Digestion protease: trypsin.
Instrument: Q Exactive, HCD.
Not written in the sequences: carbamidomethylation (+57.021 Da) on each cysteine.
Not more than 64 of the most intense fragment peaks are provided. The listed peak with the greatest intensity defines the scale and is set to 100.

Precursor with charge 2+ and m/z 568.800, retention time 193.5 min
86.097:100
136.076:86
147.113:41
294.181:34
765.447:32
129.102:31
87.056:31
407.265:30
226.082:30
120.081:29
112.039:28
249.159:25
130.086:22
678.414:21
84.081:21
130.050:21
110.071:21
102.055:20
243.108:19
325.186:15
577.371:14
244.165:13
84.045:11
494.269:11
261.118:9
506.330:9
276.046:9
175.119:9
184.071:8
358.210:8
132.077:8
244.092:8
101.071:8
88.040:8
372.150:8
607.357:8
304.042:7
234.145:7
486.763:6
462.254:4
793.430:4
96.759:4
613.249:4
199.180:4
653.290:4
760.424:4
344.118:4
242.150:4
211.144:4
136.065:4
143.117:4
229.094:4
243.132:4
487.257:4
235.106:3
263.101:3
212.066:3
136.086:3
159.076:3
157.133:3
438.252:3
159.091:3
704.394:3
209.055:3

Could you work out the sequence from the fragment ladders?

Neutral precursor mass: 1135.585 Da, from m/z 568.800 at charge 2+.

y ions read from the C-terminal end; the starting point is water plus a proton (19.018):
y1 147.113: +128.095 = K
y2 294.181: +147.068 = F
y3 407.265: +113.084 = L/I
y4 506.330: +99.065 = V
y5 577.371: +71.041 = A
y6 678.414: +101.043 = T
y7 765.447: +87.033 = S
Gap between the last y ion and the whole peptide (MH+): 371.15 = a gap, left open

In the b series, reading runs from the N-terminus and begins at a proton (1.007):
b1 130.050: +129.043 = possibly E
b2 244.092: +114.042 = N
b3 372.150: +128.058 = Q

Putting the steps together: [129.043 Da]NQSTAVLFK. This is not a full sequence. Leu and Ile weigh the same, so both are written L.

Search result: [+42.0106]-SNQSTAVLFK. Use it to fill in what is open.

129.043 = [+42.0106]-S (calculated 129.043)
Its calculated mass is 1135.587 Da, and the precursor gives 1135.585.

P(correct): 0.99
Assigned peaks:
m/z 147.113: y1
m/z 294.181: y2
m/z 407.265: y3
m/z 506.330: y4
m/z 577.371: y5
m/z 678.414: y6
m/z 765.447: y7
m/z 130.050: b1
m/z 244.092: b2
m/z 372.150: b3
m/z 129.102: y1-H2O
m/z 130.086: y1-NH3
m/z 438.252: y8-H2O²⁺
m/z 226.082: b2-H2O
m/z 613.249: b6-H2O
m/z 102.055: a1
m/z 243.108: internal-NQ
m/z 84.045: imm. Q-NH3
m/z 84.081: imm. K-NH3
m/z 86.097: imm. L/I
m/z 87.056: imm. N
m/z 101.071: imm. Q
m/z 120.081: imm. F